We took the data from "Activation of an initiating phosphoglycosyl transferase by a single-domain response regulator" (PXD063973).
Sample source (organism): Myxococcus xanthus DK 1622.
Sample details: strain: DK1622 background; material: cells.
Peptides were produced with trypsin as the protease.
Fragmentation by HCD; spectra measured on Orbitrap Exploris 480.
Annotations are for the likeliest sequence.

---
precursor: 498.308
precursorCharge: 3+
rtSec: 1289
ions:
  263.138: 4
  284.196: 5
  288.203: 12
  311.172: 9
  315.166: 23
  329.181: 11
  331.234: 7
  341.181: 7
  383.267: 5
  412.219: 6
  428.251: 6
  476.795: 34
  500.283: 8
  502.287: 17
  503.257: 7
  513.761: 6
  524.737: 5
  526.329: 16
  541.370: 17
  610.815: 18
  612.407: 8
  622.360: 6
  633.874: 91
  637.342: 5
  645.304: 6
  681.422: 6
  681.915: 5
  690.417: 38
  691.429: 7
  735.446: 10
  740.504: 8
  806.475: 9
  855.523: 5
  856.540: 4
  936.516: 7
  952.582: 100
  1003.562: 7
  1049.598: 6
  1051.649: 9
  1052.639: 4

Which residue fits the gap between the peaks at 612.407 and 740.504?
A residue mass of 128.095, that of lysine (K), matches the observed gap of 128.097.

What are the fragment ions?
331.234 [y3 +IAK]; 541.370 [y5 +PI]; 612.407 [y6 +A]; 740.504 [y7 +K]; 855.523 [y8 +D]; 952.582 [y9 +P]; 476.795 [y9++]; 1051.649 [y10 +V]; 526.329 [y10++]; 633.874 [y12++ +SQ]; 690.417 [y13++ +L]; 1049.598 [b10]; 311.172 [int. LSQ-H2O]; 315.166 [int. SQV]; 329.181 [int. LSQ]; 341.181 [int. PDK]; 412.219 [int. SQVP]; 428.251 [int. LSQV]; 622.360 [int. PDKAPI]

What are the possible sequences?
#1 LLSQVPDKAPIIAK - very strong, 99%